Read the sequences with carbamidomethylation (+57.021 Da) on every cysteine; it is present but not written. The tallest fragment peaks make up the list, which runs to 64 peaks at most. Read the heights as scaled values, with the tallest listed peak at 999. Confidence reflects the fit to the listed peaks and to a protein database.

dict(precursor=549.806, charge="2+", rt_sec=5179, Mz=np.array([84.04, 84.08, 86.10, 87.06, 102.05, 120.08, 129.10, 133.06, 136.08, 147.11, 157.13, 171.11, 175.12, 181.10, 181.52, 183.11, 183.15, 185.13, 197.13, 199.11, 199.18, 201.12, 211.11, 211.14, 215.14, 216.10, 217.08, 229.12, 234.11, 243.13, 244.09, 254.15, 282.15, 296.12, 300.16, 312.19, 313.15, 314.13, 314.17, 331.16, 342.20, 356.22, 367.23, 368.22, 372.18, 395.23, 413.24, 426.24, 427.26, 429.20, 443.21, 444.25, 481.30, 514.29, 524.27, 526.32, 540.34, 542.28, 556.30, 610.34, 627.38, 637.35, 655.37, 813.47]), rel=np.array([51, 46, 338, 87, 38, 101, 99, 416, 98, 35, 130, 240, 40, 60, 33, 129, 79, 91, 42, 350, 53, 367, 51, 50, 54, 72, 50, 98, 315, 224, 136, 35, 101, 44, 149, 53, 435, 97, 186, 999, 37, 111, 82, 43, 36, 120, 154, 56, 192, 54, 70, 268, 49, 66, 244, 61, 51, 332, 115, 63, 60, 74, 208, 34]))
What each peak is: 84.04 [imm E-18], 86.10 [imm L/I], 87.06 [imm N], 102.05 [a1], 133.06 [y1], 157.13 [AL-28 internal], 171.11 [VA internal], 181.10 [PT-18 internal], 183.15 [LP-28 internal], 185.13 [AL internal], 199.11 [PT internal], 201.12 [a2], 211.11 [b2-18], 211.14 [LP internal], 215.14 [LE-28 internal], 216.10 [y2-18], 217.08 [y2-17], 229.12 [b2], 234.11 [y2], 243.13 [LE internal], 282.15 [b3-18], 300.16 [b3], 312.19 [LPT internal], 313.15 [y3-18], 314.13 [y3-17], 314.17 [ALE internal], 331.16 [y3], 356.22 [LEI internal], 395.23 [b4-18], 413.24 [b4], 426.24 [y4-18], 427.26 [ALEI internal], 444.25 [y4], 514.29 [a5], 524.27 [b5-18], 542.28 [b5], 627.38 [a6], 637.35 [b6-18], 655.37 [b6]
Putative IDs:
* EVALEILPTN [very strong]
Mods: none | Elemental formula: C49H83N11O17 | Share of listed intensity explained: 82% | Cleavages seen: 8 of 9 | Organism: Pisum sativum | Measured neutral mass: 1097.597 Da | Residues the ladder does not order: E1-V2

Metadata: Sample species: Lathyrus oleraceus. Sample details: material: chloroplast membrane fraction; extract: sucrose gradient membrane fraction, in-gel tryptic digest. The digestion used trypsin. Acquisition was done on Orbitrap Eclipse.